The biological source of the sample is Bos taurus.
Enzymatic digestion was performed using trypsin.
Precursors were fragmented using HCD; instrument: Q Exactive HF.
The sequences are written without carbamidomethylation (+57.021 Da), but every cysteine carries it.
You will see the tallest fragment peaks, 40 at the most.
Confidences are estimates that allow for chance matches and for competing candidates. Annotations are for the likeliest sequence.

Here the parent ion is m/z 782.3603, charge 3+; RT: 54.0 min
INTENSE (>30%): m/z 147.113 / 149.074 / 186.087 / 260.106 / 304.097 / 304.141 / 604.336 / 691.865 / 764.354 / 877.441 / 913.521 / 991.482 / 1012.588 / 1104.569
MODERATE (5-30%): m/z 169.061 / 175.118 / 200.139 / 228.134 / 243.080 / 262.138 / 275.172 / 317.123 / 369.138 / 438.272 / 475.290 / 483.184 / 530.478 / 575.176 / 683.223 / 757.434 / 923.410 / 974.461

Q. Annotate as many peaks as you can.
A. 147.113 is y1+; 275.172 is y2+; 475.290 is y4+; 604.336 is y5+; 764.354 is y6+; 877.441 is y7+; 991.482 is y8+; 1104.569 is y9+; 186.087 is b2+; 317.123 is b3+; 923.410 is b9+; 974.461 is y8-NH3+; 169.061 is b2-NH3+; 200.139 is internal-LN-CO; 228.134 is internal-LN; 260.106 is internal-QM

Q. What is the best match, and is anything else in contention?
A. GQMSHPGEVCSALNLCESLQK 0.99